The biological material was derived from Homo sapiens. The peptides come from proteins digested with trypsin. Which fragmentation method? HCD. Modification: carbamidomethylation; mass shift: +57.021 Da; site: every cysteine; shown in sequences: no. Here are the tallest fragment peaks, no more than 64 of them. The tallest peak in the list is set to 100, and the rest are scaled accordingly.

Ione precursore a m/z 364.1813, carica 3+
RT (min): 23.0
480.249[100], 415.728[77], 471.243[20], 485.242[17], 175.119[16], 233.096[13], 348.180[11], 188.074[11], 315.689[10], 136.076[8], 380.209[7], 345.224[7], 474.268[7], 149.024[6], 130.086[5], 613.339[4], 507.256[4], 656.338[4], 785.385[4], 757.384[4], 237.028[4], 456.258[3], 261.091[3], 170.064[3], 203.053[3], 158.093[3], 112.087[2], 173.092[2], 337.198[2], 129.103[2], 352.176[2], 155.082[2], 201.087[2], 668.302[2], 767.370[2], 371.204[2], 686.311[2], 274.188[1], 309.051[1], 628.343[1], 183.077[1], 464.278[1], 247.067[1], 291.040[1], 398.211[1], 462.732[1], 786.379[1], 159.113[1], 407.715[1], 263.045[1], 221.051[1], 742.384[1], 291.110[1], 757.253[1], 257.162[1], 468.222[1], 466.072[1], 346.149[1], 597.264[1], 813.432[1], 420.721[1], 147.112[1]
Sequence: MEAEREAVR
Probability: 0.99
Not ruled out: n/a
Share of listed intensity explained: 70%
Source protein: Complexin-1 (CPLX1, O14810)
Location: 55-63
Taxon: Homo sapiens
Assignments:
480.249[100] <y8^2>, 415.728[77] <y7^2>, 471.243[20] <y8-H2O^2>, 485.242[17] <?>, 175.119[16] <y1>, 233.096[13] <a2>, 348.180[11] <?>, 188.074[11] <?>, 315.689[10] <y5^2>, 136.076[8] <?>, 380.209[7] <y6^2>, 345.224[7] <y3>, 474.268[7] <y4>, 149.024[6] <?>, 130.086[5] <?>, 613.339[4] <y5-NH3>, 507.256[4] <?>, 656.338[4] <?>, 785.385[4] <?>, 757.384[4] <?>, 237.028[4] <?>, 456.258[3] <y4-H2O>, 261.091[3] <b2>, 170.064[3] <?>, 203.053[3] <?>, 158.093[3] <y1-NH3>, 112.087[2] <Imm-R-NH3>, 173.092[2] <internal EA-CO>, 337.198[2] <?>, 129.103[2] <?>, 352.176[2] <?>, 155.082[2] <?>, 201.087[2] <internal EA>, 668.302[2] <?>, 767.370[2] <?>, 371.204[2] <y6-H2O^2>, 686.311[2] <?>, 274.188[1] <y2>, 309.051[1] <?>, 628.343[1] <?>, 183.077[1] <internal EA-H2O>, 464.278[1] <?>, 247.067[1] <?>, 291.040[1] <?>, 398.211[1] <?>, 462.732[1] <?>, 786.379[1] <?>, 159.113[1] <?>, 407.715[1] <?>, 263.045[1] <?>, 221.051[1] <?>, 742.384[1] <y6-NH3>, 291.110[1] <?>, 757.253[1] <?>, 257.162[1] <y2-NH3>, 468.222[1] <?>, 466.072[1] <?>, 346.149[1] <?>, 597.264[1] <?>, 813.432[1] <?>, 420.721[1] <?>, 147.112[1] <?>